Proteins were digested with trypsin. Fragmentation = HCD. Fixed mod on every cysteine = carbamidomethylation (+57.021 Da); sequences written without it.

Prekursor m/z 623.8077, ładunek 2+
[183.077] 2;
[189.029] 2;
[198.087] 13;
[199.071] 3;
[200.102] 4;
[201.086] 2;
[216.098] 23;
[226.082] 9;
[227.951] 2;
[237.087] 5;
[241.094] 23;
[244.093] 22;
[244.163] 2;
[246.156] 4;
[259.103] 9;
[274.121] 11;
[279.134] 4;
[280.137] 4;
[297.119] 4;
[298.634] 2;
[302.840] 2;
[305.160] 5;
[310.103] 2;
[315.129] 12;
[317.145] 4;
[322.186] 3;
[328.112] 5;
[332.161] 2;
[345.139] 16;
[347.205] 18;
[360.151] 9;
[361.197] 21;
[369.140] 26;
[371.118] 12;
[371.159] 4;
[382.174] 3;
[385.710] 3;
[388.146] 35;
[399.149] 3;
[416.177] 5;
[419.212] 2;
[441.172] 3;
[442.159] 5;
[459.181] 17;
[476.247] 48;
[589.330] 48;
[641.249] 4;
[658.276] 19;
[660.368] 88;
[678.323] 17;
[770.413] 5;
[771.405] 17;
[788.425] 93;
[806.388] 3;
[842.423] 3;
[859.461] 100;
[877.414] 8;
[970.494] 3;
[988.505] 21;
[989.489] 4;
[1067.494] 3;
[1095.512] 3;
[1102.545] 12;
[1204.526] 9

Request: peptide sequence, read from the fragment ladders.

The precursor at m/z 623.8077, charge 2+, has a neutral mass of 1245.601 Da.

The y series goes from the C-terminus, and its starting value is water plus a proton (19.018):
y2 246.156: +227.138 = possibly A + R, or L/I + N, or Q + V (order not shown)
y3 347.205: +101.049 = T
y4 476.247: +129.042 = E
y5 589.330: +113.083 = L/I
y6 660.368: +71.038 = A
y7 788.425: +128.057 = Q
y8 859.461: +71.036 = A
y9 988.505: +129.044 = E
y10 1102.545: +114.040 = N
Taking the last y ion from MH+ leaves 144.06 = possibly G + S (order not shown)

b fragments, read from the N-terminus, starting with one proton (1.007):
b2 259.103: +258.096 = possibly E + E
b3 388.146: +129.043 = E
b4 459.181: +71.035 = A
b6 658.276: +199.095 = possibly A + Q (order not shown)

Result: [144.06]NEAQALET[227.138], incomplete where a mass is shown. Read L as L or I.

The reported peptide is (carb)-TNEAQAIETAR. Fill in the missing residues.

144.06: (carb)-T, 144.053 by calculation
227.138: AR, 227.138 by calculation
Its calculated mass is 1245.595 Da, and the precursor gives 1245.601.

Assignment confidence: 0.99
Fragment matches: y8+ (859.461) | y7+ (788.425) | y6+ (660.368) | y5+ (589.330) | y4+ (476.247) | b3+ (388.146) | b2-H2O+ (241.094) | int. NE-CO (216.098) | int. NE (244.093) | y9+ (988.505) | b6+ (658.276) | y3+ (347.205) | y7-NH3+ (771.405) | b4+ (459.181) | y10+ (1102.545) | int. NEA (315.129) | b3-NH3+ (371.118) | b2+ (259.103) | a3+ (360.151) | int. NE-H2O (226.082) | b4-NH3+ (442.159) | y7-H2O+ (770.413) | int. AQ (200.102) | b6-NH3+ (641.249) | int. NEA-H2O (297.119) | y2+ (246.156) | y9-H2O+ (970.494) | b4-H2O+ (441.172) | y7-H2O++ (385.710) | int. EA (201.086) | int. EA-H2O (183.077)